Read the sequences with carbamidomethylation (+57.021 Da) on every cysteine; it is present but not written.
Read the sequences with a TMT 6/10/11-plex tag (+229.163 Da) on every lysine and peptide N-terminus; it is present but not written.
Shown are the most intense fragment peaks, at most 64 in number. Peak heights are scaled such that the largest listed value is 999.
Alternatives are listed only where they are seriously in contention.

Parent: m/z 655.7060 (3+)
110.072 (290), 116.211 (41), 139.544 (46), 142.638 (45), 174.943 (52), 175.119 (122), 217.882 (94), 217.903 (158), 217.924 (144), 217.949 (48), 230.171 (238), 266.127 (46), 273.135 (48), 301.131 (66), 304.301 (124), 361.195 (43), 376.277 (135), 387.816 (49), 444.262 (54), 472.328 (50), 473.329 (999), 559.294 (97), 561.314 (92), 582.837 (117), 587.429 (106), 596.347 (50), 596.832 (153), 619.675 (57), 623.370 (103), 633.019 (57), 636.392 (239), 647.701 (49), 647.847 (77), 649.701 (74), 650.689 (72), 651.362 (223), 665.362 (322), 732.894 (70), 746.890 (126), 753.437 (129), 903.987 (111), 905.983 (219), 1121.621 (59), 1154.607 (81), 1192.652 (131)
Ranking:
1. KPYCNAHYPK (0.99)
Modifications: only the fixed ones; Chemical formula: C82[13C]12H144N19[15N]3O21S; Calculated monoisotopic mass: 1964.0911 Da; Error: +2.6 ppm; Share of listed intensity explained: 54%; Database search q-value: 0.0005; Neutral mass: 1964.096 Da; Residues the ladder does not order: P2-N5
Peak labels: y1 at 376.277 | y2 at 473.329 | y3 at 636.392 | b1 at 587.429 | b5 at 1121.621 | b5^2+ at 561.314 | b6 at 1192.652 | b6^2+ at 596.832 | b7^2+ at 665.362 | b8^2+ at 746.890 | p-H2O^3+ at 649.701 | internal HY-CO at 273.135 | internal HY at 301.131 | imm. H at 110.072 | whole tag at 230.171

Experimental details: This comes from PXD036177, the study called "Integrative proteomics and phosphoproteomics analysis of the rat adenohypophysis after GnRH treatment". The material is from Rattus norvegicus. Conditions of this sample: material: adenohypophysis; multiplexed conditions: negative control and GnRH (gonadorelin) treated. Digestion: trypsin. Mass spectrometer Q Exactive HF, fragmentation HCD.